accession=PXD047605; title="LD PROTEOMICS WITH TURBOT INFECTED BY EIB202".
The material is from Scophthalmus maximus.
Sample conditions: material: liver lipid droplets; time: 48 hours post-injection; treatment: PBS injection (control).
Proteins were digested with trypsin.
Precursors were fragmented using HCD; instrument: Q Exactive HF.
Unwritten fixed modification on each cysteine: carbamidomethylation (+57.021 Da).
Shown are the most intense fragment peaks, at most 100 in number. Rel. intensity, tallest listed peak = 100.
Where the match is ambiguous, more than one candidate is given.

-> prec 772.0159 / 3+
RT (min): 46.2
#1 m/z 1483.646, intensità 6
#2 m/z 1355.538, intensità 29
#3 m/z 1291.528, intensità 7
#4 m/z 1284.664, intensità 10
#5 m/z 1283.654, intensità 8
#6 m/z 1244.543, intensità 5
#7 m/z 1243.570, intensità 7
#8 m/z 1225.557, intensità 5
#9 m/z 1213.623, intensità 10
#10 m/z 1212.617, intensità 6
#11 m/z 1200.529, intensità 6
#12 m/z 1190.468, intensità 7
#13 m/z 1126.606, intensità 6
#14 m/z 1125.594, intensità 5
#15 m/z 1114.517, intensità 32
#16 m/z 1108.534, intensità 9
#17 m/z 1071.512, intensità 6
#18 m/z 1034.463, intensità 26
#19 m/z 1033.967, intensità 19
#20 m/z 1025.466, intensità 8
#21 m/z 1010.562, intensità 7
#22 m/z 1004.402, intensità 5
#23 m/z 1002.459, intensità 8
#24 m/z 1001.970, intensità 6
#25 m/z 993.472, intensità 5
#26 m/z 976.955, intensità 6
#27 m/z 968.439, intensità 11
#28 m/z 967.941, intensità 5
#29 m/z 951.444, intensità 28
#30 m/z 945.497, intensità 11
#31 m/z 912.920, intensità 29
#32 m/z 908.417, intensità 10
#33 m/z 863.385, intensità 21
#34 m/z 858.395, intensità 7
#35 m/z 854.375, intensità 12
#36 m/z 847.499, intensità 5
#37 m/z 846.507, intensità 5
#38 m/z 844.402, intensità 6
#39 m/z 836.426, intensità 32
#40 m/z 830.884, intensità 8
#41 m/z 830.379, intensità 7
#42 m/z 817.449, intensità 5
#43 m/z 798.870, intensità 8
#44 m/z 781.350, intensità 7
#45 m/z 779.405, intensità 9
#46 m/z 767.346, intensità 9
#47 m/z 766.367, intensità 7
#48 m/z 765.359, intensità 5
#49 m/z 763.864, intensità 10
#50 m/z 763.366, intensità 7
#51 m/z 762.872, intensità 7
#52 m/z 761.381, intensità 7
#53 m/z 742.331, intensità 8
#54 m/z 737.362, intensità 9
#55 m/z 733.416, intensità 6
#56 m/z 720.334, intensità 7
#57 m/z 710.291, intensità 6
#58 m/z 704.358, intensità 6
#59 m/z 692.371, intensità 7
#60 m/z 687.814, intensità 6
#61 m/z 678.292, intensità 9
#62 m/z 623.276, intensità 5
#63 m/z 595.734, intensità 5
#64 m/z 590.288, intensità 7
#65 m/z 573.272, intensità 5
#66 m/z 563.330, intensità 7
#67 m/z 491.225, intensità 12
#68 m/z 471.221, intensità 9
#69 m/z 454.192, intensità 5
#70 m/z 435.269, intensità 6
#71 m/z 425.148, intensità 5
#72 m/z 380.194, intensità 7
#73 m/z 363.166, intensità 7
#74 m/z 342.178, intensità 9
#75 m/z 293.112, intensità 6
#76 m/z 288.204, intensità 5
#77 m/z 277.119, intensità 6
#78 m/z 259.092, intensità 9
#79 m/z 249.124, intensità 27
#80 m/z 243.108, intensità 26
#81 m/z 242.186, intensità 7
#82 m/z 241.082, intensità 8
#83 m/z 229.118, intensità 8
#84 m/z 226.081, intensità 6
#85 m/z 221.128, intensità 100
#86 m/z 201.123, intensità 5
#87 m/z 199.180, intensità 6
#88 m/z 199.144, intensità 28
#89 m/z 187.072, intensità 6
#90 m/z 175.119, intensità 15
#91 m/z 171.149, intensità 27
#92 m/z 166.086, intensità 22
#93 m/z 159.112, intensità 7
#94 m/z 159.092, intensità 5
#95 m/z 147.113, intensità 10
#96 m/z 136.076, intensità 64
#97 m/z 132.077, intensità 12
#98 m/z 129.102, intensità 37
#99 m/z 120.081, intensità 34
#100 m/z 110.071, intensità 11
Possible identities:
- VVVGEYNM(ox)YEYDGSEQFIR - 0.99
Modified residues: oxidation on M8; Chemical formula: C103H148N24O35S; Matched intensity: 28%; Cleavages seen: 13 of 18; Neutral mass: 2313.026 Da
Marked peaks:
175.119  y1
288.204  y2
435.269  y3
563.330  y4
692.371  y5
779.405  y6
836.426  y7
951.444  y8
1114.517  y9
1243.570  y10
199.144  b2
761.381  b7
908.417  b8
1200.529  b10
1225.557  y10-H2O
171.149  a2
425.148  internal-YNM(ox)
120.081  imm F
136.076  imm Y